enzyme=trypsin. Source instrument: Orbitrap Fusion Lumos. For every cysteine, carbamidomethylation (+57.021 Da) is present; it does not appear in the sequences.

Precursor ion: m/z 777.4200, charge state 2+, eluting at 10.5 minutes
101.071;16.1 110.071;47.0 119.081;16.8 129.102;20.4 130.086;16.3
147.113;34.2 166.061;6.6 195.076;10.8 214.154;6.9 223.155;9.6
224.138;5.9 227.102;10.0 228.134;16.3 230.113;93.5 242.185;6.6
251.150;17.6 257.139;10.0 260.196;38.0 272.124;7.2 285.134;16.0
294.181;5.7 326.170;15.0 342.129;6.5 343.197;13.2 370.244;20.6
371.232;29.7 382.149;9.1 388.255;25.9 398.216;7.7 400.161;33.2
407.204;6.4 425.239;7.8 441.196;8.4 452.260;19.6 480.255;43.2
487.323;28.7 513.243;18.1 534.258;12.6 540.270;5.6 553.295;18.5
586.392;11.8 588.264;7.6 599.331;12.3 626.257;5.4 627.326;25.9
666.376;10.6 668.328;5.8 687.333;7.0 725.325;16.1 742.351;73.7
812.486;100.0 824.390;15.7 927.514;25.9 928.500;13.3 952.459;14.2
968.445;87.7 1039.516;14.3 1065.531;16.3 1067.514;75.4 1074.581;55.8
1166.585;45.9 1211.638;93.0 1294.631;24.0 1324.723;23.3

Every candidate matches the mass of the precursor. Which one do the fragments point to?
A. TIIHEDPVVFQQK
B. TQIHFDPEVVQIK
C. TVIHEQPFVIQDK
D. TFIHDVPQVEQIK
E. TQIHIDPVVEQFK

Answer: B
Matching b and y ions: 1 for A, 20 for B, 1 for C, 5 for D and 8 for E.

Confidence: 99%
Interpreted peaks:
| m/z | ion |
|---|---|
| 101.07 | immonium Q |
| 110.07 | immonium H |
| 129.10 | y1-H2O |
| 130.09 | y1-NH3 |
| 147.11 | y1 |
| 223.16 | internal-IH-CO |
| 227.10 | internal-PE |
| 228.13 | internal-VQ |
| 230.11 | b2 |
| 242.19 | y2-H2O |
| 251.15 | internal-IH |
| 257.14 | internal-HF-CO |
| 260.20 | y2 |
| 285.13 | internal-HF |
| 326.17 | b3-NH3 |
| 342.13 | internal-DPE |
| 343.20 | b3 |
| 370.24 | y3-H2O |
| 371.23 | y3-NH3 |
| 388.26 | y3 |
| 398.22 | internal-IHF |
| 400.16 | internal-HFD |
| 425.24 | internal-PEVV |
| 441.20 | internal-DPEV |
| 452.26 | a4 |
| 480.26 | b4 |
| 487.32 | y4 |
| 513.24 | internal-IHFD |
| 534.26 | b9++ |
| 553.30 | internal-PEVVQ |
| 586.39 | y5 |
| 599.33 | a5 |
| 627.33 | b5 |
| 725.33 | b6-NH3 |
| 742.35 | b6 |
| 812.49 | y7 |
| 927.51 | y8 |
| 968.45 | b8 |
| 1039.52 | a9 |
| 1067.51 | b9 |
| 1074.58 | y9 |
| 1166.59 | b10 |
| 1211.64 | y10 |
| 1294.63 | b11 |
| 1324.72 | y11 |